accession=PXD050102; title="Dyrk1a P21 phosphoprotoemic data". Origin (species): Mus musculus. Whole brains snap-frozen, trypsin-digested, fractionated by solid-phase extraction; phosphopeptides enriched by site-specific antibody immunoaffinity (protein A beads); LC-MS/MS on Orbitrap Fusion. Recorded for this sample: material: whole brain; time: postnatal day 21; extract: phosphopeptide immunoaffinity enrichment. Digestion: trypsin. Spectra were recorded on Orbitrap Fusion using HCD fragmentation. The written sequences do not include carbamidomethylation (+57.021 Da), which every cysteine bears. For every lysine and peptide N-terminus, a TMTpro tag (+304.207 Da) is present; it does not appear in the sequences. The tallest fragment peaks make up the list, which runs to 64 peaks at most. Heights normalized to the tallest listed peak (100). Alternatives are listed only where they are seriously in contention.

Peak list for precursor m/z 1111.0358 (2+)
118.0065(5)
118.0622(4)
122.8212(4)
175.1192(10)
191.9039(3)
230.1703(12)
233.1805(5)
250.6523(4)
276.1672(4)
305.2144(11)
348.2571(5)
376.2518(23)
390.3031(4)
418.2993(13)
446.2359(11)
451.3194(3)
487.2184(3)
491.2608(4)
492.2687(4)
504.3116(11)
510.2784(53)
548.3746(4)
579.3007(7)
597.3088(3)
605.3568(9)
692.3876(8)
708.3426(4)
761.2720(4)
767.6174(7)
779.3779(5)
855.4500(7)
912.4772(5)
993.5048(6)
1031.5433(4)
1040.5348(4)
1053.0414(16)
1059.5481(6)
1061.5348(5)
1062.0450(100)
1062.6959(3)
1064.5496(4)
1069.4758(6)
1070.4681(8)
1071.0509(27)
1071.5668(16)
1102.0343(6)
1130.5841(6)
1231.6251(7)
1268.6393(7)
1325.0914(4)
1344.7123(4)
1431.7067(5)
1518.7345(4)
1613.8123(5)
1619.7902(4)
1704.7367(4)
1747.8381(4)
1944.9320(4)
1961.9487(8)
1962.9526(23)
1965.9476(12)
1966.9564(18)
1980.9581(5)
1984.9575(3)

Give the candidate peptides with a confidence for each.
* AQTSYGFATLAES[+79.9663]PHTR (99%)

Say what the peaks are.
1062.05: precursor-H3PO4++, 510.28: y4, 376.25: b1, 305.21: intact tag, 504.31: b2, 175.12: y1, 605.36: b3, 692.39: b4, 579.30: y5-H3PO4, 855.45: b5, 1268.64: y12-H3PO4, 1231.63: b9, 993.50: y9-H3PO4, 1130.58: b8, 1059.55: b7, 1102.03: precursor-H2O++, 1613.81: b13-H3PO4, 779.38: y7-H3PO4, 912.48: b6, 1431.71: y13-H3PO4, 348.26: a1, 1518.73: y14-H3PO4, 1064.55: y10-H3PO4, 1619.79: y15-H3PO4, 708.34: y6-H3PO4, 1031.54: a7, 492.27: y4-H2O, 276.17: y2, 1747.84: y16-H3PO4, 1344.71: b10, 487.22: y8-NH3++